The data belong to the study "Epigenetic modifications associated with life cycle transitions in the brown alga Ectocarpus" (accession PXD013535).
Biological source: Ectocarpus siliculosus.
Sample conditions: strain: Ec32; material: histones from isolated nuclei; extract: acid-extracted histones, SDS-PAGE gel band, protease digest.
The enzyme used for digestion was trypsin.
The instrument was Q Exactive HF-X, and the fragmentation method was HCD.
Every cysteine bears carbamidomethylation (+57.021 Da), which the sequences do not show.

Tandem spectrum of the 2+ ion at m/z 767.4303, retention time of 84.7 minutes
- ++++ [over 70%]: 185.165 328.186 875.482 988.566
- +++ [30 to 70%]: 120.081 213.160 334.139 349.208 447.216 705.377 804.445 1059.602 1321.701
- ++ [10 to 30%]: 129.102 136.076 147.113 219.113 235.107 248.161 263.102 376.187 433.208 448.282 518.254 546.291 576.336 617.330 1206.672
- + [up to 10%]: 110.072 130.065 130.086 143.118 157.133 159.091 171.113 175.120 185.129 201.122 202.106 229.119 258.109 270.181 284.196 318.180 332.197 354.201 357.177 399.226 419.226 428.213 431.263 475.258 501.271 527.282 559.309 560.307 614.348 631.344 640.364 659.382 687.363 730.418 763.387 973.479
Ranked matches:
1) VLDFALAVEQVTTK (99%)
PTMs: none; Formula: C70H116N16O22; Share of listed intensity explained: 81%; Backbone bonds with an ion: 11 of 13; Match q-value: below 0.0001; Protein: ATP-citrate synthase (Esi_0175_0014, D7FN48); Position in protein: 1004-1017; Species: Ectocarpus siliculosus; Measured neutral mass: 1532.846 Da
Peak labels: 147.113 [y1] | 248.161 [y2] | 349.208 [y3] | 576.336 [y5] | 705.377 [y6] | 804.445 [y7] | 875.482 [y8] | 988.566 [y9] | 1059.602 [y10] | 1206.672 [y11] | 1321.701 [y12] | 213.160 [b2] | 328.186 [b3] | 475.258 [b4] | 546.291 [b5] | 659.382 [b6] | 730.418 [b7] | 129.102 [y1-H2O] | 130.086 [y1-NH3] | 559.309 [y5-NH3] | 687.363 [y6-H2O] | 185.165 [a2] | 143.118 [internal AV-CO] | 157.133 [internal AL-CO] | 171.113 [internal AV] | 185.129 [internal AL] | 201.122 [internal VT] | 219.113 [internal FA] | 229.119 [internal LD] | 235.107 [internal DF-CO] | 258.109 [internal EQ] | 263.102 [internal DF] | 284.196 [internal LAV] | 332.197 [internal FAL] | 334.139 [internal DFA] | 357.177 [internal VEQ] | 376.187 [internal LDF] | 428.213 [internal AVEQ] | 120.081 [imm. F]